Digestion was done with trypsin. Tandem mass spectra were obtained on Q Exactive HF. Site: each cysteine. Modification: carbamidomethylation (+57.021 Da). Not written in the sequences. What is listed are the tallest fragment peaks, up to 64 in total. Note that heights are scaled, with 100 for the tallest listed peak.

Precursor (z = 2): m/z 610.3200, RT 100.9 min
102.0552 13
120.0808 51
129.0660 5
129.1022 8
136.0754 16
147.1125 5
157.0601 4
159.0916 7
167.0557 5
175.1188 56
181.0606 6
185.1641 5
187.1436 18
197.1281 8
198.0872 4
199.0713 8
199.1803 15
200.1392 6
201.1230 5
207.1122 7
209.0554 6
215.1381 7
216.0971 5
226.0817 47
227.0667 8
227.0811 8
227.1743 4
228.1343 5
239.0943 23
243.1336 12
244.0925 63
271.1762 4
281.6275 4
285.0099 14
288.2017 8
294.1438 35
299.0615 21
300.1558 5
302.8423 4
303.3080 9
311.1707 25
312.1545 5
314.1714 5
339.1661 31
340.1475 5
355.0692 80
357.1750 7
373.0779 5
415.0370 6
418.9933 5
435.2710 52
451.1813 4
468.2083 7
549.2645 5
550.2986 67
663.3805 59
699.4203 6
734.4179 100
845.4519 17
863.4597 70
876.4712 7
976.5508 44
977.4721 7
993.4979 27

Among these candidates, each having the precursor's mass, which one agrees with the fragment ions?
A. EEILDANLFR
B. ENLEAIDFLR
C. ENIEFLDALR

ENLEAIDFLR (B). Ion matches (b and y): 2 for A, 10 for B and 7 for C.

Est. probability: 99%
Fragment assignments:
102.0552,a1
120.0808,Imm-F
175.1188,y1
200.1392,int(NL-CO)
215.1381,int(LE-CO)
216.0971,a2
226.0817,b2-H2O
227.0667,b2-NH3
228.1343,int(NL)
243.1336,int(LE)
244.0925,b2
271.1762,y2-NH3
288.2017,y2
300.1558,int(AID)
314.1714,int(LEA)
339.1661,b3-H2O
340.1475,b3-NH3
357.1750,b3
435.2710,y3
468.2083,b4-H2O
550.2986,y4
663.3805,y5
734.4179,y6
845.4519,y7-H2O
863.4597,y7
976.5508,y8